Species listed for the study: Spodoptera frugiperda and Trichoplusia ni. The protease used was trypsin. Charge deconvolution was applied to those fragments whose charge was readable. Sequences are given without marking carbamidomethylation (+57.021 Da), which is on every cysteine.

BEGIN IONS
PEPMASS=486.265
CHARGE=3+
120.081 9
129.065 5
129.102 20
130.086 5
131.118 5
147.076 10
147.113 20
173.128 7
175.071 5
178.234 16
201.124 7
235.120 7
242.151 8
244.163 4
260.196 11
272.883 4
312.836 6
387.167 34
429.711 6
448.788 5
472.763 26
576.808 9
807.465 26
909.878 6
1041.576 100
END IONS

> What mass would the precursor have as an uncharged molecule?
Using (m/z − 1.00728) × 3, the mass is 1455.773 Da.

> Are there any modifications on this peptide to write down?
No, none.

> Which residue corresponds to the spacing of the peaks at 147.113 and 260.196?
That is a gap of 113.083, so it matches leucine or isoleucine (L/I) (residue mass 113.084).

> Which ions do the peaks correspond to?
1041.576 (y9), 472.763 (y8²⁺), 807.465 (y7), 147.113 (y1), 129.102 (y1-H2O), 260.196 (y2), 147.076 (a2), 576.808 (y10-NH3²⁺), 120.081 (F immonium), 242.151 (internal-LQ), 173.128 (internal-SL-CO), 235.120 (internal-PH), 201.124 (internal-SL), 175.071 (b2), 130.086 (y1-NH3)

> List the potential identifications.
SSLQPHFDLTALK
Assignment confidence: 99%

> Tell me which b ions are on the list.
b2.